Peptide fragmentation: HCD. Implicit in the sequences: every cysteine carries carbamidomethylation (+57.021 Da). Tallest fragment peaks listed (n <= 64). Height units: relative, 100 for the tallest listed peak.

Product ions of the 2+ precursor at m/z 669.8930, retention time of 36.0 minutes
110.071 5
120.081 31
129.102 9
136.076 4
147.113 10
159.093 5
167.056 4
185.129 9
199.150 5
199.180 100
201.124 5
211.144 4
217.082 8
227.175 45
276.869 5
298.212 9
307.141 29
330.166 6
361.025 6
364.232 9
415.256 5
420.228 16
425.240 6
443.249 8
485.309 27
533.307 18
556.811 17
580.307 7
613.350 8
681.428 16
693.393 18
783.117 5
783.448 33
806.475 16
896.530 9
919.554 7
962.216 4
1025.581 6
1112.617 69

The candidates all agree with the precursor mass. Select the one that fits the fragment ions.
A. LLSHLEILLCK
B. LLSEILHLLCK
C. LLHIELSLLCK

B. The b and y ion matches total 12 for A, 14 for B and 11 for C.

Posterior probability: 0.98
Ions assigned:
| m/z | ion |
|---|---|
| 110.071 | Imm-H |
| 129.102 | y1-H2O |
| 147.113 | y1 |
| 199.180 | a2 |
| 201.124 | internal LS |
| 217.082 | internal SE |
| 227.175 | b2 |
| 307.141 | y2 |
| 330.166 | internal LSE |
| 364.232 | internal ILH |
| 415.256 | a4 |
| 420.228 | y3 |
| 425.240 | b4-H2O |
| 443.249 | b4 |
| 533.307 | y4 |
| 556.811 | y9(2+) |
| 613.350 | y10(2+) |
| 783.448 | y6 |
| 806.475 | b7 |
| 896.530 | y7 |
| 919.554 | b8 |
| 1025.581 | y8 |
| 1112.617 | y9 |